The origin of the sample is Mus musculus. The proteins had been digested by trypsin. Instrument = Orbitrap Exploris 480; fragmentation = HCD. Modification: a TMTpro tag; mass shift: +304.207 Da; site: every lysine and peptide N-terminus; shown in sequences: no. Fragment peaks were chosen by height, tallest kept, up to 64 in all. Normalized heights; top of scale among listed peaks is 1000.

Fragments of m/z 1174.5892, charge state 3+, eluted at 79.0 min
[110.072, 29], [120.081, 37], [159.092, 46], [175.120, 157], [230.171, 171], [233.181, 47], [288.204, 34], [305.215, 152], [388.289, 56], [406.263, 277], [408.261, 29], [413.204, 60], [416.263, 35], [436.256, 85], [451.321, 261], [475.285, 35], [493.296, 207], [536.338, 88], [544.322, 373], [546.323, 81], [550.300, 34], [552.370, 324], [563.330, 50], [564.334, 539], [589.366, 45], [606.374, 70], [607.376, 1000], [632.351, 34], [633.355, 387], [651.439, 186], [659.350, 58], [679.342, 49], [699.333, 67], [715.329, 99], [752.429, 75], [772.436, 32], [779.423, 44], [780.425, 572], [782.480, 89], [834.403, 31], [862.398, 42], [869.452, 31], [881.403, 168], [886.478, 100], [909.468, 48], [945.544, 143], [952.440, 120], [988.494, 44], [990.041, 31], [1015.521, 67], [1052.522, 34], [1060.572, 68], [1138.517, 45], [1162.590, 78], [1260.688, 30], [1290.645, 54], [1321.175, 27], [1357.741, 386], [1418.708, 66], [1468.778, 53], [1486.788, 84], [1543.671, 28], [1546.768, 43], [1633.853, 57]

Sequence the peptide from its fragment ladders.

The precursor sits at m/z 1174.5892 with charge 3+, so the neutral mass is 3520.746 Da.

y series, read from the C-terminus, starting from water plus a proton (19.018):
y1 175.120: +156.102 = R
y2 288.204: +113.084 = L/I
y3 416.263: +128.059 = Q
y4 544.322: +128.059 = Q
y5 659.350: +115.028 = D
y6 772.436: +113.086 = L/I
y7 886.478: +114.042 = N
y8 1015.521: +129.043 = E
y9 1162.590: +147.069 = F
y10 1290.645: +128.055 = Q
y11 1418.708: +128.063 = Q
y12 1546.768: +128.060 = Q
Gap from the last y ion to MH+: 1974.99 = an unassigned stretch

b series read N-terminus first; origin at a proton (1.007):
b1 436.256: +435.249 = M with the terminal +304.21
b2 550.300: +114.044 = N
b3 679.342: +129.042 = E
b5 881.403: +202.061 = tentatively A + M, or C + V, or D + S, order unknown
b6 952.440: +71.037 = A
b7 1138.517: +186.077 = W
b? 1543.671: +405.154 = an unassigned stretch

Joining the ladders at b 1543.671 and y 1546.768: 432.32 = K(+304.21)

That gives MNE[202.061]AW[405.154]KQQQFENLDQQLR; these steps do not settle the rest. L stands for leucine or isoleucine, which have the same mass.

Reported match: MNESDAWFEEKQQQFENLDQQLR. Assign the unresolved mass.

The gap of 202.061 is SD, calculated 202.059.
The gap of 405.154 is FEE, calculated 405.154.
Whole peptide: calculated 3520.718 Da, measured 3520.746.

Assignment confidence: almost certain, 99%
Peak labels: 544.322 is y4, 881.403 is b5, 175.120 is y1, 305.215 is intact tag, 952.440 is b6, 886.478 is y7, 436.256 is b1, 1162.590 is y9, 1015.521 is y8, 1418.708 is y11, 659.350 is y5, 1290.645 is y10, 679.342 is b3, 159.092 is immonium W, 1138.517 is b7, 988.494 is b11²⁺, 1546.768 is y12, 120.081 is immonium F, 416.263 is y3, 1052.522 is b12²⁺, 550.300 is b2, 288.204 is y2, 772.436 is y6, 869.452 is y7-NH3, 990.041 is y13²⁺, 408.261 is a1, 1543.671 is b10, 1321.175 is y18²⁺